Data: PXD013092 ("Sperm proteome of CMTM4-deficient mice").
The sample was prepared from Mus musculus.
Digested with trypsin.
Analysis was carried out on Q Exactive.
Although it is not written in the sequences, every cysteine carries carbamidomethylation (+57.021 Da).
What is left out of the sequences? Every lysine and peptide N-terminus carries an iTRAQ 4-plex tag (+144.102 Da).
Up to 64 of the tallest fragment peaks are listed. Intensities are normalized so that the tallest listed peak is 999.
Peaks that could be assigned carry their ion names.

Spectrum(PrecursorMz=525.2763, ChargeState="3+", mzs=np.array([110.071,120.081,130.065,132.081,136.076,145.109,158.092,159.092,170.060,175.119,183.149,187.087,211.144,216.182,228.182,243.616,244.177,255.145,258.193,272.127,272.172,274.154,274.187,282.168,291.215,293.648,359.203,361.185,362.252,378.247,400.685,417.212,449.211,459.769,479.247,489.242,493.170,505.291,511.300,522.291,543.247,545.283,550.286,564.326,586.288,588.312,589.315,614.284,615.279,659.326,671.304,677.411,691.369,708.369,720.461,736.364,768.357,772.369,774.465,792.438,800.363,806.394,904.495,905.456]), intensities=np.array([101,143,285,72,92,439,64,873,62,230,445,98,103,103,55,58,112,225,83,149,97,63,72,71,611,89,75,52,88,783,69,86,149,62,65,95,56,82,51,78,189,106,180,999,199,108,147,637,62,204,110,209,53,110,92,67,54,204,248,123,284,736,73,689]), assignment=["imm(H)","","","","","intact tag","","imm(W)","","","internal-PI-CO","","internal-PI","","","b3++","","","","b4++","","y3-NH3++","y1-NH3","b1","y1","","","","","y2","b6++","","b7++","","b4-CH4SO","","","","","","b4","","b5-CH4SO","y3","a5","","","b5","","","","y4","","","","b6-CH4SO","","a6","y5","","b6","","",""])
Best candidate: HGM(+15.99)GAWPIWSK
Estimated probability: 0.99
Mods: oxidation on M3
Formula: C68[13C]6H108N18[15N]2O16S
Error: -2.8 ppm
Matched intensity: 58%
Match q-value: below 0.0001
Protein's organism: Mus musculus
Order not fixed by the main ion series: G2-M3